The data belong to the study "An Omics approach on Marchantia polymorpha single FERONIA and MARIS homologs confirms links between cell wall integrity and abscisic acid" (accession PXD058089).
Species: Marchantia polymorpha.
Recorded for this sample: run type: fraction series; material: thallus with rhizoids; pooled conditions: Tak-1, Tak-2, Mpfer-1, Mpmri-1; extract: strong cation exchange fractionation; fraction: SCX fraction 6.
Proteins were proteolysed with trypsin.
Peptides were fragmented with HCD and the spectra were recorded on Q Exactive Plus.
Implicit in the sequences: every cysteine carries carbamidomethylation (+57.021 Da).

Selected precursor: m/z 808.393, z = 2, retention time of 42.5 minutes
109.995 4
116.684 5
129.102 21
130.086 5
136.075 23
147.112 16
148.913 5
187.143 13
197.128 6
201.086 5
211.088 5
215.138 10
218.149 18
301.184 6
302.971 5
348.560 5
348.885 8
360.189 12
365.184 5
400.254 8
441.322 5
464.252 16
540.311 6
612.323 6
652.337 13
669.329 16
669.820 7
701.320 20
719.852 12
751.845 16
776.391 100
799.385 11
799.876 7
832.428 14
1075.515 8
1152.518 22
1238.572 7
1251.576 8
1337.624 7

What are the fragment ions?
y1 +K 147.112 | y2 +A 218.149 | y3 +M(+15.99) 365.184 | y4 +V 464.252 | y7 +RPD 832.428 | y9 +QD 1075.515 | y10 +Y 1238.572 | y11^2+ +Y 701.320 | y12^2+ +T 751.845 | b2 +IT 215.138 | b5 +YYQ 669.329 | b9 1152.518 | b10 +V 1251.576 | y1-H2O 129.102 | y1-NH3 130.086 | y3-CH4SO 301.184 | y4-CH4SO 400.254 | y12-CH4SO^2+ 719.852 | b2-H2O 197.128 | b3-H2O 360.189 | a2 187.143 | precursor-CH4SO^2+ 776.391 | precursor-H2O^2+ 799.385 | precursor-NH3^2+ 799.876 | immonium Y 136.075

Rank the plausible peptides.
ITYYQDRPDVM(+15.99)AK 99%

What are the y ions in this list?
y1, y2, y3, y4, y7, y9, y10, y11 and y12.

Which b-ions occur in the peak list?
b2, b5, b9 and b10.